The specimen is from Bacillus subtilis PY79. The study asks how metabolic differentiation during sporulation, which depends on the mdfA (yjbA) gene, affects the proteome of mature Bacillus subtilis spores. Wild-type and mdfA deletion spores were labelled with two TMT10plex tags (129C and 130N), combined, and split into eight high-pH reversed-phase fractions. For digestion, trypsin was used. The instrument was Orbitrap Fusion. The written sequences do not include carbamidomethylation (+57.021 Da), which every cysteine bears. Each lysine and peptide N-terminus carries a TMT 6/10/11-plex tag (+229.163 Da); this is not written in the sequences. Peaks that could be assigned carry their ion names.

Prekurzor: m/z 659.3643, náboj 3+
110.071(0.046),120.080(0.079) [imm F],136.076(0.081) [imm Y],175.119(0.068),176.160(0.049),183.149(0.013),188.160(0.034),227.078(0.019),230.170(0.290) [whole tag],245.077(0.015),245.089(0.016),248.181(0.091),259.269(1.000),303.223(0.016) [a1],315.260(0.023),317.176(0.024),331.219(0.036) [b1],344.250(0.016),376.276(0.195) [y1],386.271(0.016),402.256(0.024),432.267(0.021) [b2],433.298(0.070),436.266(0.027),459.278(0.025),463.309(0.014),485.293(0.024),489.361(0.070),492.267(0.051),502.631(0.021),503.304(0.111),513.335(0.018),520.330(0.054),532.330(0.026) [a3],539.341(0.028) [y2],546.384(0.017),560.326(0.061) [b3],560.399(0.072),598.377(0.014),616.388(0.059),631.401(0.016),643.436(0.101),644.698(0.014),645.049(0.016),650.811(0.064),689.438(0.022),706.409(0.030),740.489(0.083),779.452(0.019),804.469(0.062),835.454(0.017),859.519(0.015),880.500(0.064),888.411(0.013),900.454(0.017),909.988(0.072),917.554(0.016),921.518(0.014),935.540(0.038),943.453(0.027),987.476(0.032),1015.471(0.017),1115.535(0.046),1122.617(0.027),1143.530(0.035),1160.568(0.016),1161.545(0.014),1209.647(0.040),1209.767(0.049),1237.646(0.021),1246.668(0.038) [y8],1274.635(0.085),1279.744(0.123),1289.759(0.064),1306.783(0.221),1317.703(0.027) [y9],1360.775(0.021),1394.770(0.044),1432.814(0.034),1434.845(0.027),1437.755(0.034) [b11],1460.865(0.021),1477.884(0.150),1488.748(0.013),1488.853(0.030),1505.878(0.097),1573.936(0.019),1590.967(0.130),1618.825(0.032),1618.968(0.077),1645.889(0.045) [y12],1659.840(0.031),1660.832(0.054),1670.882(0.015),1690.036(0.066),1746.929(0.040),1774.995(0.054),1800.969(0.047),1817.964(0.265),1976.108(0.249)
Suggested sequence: TTQVAPFVNVEYK, carrying a sodium ion in place of a proton (+21.982 Da) at an undetermined site - very low, 30%